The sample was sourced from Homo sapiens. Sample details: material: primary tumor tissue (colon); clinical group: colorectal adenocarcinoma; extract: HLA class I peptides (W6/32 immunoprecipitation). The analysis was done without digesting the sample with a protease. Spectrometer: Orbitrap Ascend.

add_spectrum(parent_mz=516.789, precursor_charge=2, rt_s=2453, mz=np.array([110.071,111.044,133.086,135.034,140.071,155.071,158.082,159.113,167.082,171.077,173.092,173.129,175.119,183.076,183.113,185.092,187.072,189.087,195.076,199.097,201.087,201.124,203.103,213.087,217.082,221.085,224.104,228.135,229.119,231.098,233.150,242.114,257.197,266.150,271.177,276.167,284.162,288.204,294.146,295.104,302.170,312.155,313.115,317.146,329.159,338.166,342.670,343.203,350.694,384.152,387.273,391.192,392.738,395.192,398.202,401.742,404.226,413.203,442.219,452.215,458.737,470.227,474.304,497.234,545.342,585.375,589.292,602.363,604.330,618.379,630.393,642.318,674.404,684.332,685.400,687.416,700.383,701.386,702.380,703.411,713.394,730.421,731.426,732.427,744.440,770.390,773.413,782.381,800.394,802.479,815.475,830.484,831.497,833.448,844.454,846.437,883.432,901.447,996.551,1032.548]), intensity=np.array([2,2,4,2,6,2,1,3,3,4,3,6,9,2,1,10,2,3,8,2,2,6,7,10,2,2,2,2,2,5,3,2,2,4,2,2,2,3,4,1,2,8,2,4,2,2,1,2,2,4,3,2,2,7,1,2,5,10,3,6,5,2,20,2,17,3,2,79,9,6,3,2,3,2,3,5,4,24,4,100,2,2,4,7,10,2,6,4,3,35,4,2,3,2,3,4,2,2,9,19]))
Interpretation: ETVTGASVIR, 99%
Mods: none | Calculated mass: 1031.5611 Da | Explained intensity: 54% | Bond coverage: 8 of 9 | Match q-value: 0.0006 | From protein: ATP-binding cassette sub-family C member 3 (ABCC3, O15438) | Species: Homo sapiens | Neutral mass: 1031.563 Da
Peak labels: TV-CO internal (173.129), y1 (175.119), TV-H2O internal (183.113), TV internal (201.124), a2 (203.103), b2-H2O (213.087), b2 (231.098), y2-NH3 (271.177), y2 (288.204), a3 (302.170), b3-H2O (312.155), TGAS internal (317.146), y7-H2O²⁺ (343.203), y3 (387.273), y8-H2O²⁺ (392.738), y8²⁺ (401.742), b4-H2O (413.203), b5-H2O (470.227), y4 (474.304), y5 (545.342), y6 (602.363), y7-H2O (685.400), y7 (703.411), y8 (802.479)